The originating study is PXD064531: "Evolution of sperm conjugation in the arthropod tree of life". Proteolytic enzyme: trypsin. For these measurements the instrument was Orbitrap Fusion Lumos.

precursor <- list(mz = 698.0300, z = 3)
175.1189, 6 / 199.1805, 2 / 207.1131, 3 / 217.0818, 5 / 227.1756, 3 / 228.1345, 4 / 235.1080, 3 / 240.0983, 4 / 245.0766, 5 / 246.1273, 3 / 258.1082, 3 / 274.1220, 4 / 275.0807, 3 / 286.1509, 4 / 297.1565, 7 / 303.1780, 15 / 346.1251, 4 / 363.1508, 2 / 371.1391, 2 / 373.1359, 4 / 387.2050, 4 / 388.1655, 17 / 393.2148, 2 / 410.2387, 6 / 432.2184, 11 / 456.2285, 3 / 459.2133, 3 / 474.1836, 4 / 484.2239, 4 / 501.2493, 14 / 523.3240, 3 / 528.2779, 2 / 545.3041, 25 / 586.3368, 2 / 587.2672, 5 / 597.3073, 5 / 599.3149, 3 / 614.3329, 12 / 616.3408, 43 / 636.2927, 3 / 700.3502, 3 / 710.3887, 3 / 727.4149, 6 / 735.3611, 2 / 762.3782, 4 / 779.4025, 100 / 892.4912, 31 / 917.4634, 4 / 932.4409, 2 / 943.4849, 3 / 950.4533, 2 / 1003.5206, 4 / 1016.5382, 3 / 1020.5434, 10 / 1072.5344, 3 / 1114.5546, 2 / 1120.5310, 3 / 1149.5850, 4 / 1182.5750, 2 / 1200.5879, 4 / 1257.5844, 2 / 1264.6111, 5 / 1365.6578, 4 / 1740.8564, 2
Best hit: LNC[Carbamidomethyl]ILLTDEQIYALEQR
Estimated probability: 99%
Lower-ranked matches: none in contention
Modifications: carbamidomethylation on C3
Share of listed intensity explained: 87%
Cleavages seen: 15 of 16
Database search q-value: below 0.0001
Protein: EF-hand domain-containing protein (g.40042, A0A1B6FG69)
Residues: 113-129
Order not fixed by the main ion series: L1-N2
Peak labels:
779.4025 y6
616.3408 y5
892.4912 y7
545.3041 y4
388.1655 b3
303.1780 y2
501.2493 b4
614.3329 b5
432.2184 y3
1020.5434 y8
727.4149 b6
175.1189 y1
597.3073 b5-NH3
217.0818 int(TD)
245.0766 int(DE)
1264.6111 y10
1200.5879 b10
1365.6578 y11
474.1836 int(TDEQ)
274.1220 int(C[Carbamidomethyl]I)
484.2239 b4-NH3
346.1251 int(TDE)
1149.5850 y9
762.3782 y6-NH3
387.2050 int(C[Carbamidomethyl]IL)
286.1509 y2-NH3
373.1359 int(DEQ)
228.1345 b2
1003.5206 y8-NH3
240.0983 int(EQ-H2O)
943.4849 b8
235.1080 int(YA)
246.1273 int(C[Carbamidomethyl]I-CO)
207.1131 int(YA-CO)
227.1756 int(IL)
258.1082 int(EQ)
1072.5344 b9
710.3887 b6-NH3
275.0807 int(NC[Carbamidomethyl])
599.3149 y5-NH3
586.3368 a5
199.1805 int(IL-CO)
528.2779 y4-NH3
371.1391 b3-NH3
1182.5750 b10-H2O